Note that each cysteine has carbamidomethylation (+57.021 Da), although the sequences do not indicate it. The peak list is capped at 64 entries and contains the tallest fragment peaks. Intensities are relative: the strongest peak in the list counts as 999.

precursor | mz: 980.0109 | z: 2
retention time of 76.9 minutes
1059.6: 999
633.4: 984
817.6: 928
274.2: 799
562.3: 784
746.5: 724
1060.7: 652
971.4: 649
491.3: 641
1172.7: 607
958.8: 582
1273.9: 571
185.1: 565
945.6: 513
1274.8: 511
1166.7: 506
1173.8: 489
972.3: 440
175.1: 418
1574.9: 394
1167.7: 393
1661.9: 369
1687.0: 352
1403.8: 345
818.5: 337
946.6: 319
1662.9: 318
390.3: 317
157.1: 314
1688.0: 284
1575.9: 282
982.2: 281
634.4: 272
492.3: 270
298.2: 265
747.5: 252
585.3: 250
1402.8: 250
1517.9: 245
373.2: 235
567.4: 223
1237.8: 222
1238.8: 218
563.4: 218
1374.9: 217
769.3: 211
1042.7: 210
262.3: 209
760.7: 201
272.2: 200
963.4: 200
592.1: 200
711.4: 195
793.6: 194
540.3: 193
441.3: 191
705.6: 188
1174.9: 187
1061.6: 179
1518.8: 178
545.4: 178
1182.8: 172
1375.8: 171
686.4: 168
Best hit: ALLSGDETLNQALAATQSR
Match confidence: secure, 99%
Mods: none; Monoisotopic mass: 1958.0069 Da; Precursor error: +0.2 ppm; Share of listed intensity explained: 68%; Cleavages seen: 17 of 18; Organism: Toxoplasma gondii; Residues the ladder does not order: A1-L2
Marked peaks: y10 at 1059.6 | y6 at 633.4 | y8 at 817.6 | y5 at 562.3 | y7 at 746.5 | y10 13C at 1060.7 | prec-H2O++ at 971.4 | y4 at 491.3 | y11 at 1172.7 | y12 at 1273.9 | b2 at 185.1 | y9 at 945.6 | y12 13C at 1274.8 | y11 13C at 1173.8 | y1 at 175.1 | y15 at 1574.9 | y16 at 1661.9 | y8 13C at 818.5 | y9 13C at 946.6 | y16 13C at 1662.9 | y3 at 390.3 | a2 or y1-H2O at 157.1 | y15 13C at 1575.9 | y6 13C at 634.4 | y4 13C at 492.3 | b3 at 298.2 | y7 13C at 747.5 | y13 at 1402.8 | y14 at 1517.9 | y3-NH3 at 373.2 | y5 13C at 563.4 | b8-H2O at 769.3 | y2 at 262.3 | b6-NH3 at 540.3 | y14 13C at 1518.8 | y5-NH3 at 545.4 | b7 at 686.4

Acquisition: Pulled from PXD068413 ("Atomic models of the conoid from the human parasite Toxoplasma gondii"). Species: Toxoplasma gondii. Enzyme used for proteolysis: trypsin. Mass spectrometer: Orbitrap Eclipse. Fragment tolerance: 0.5 m/z.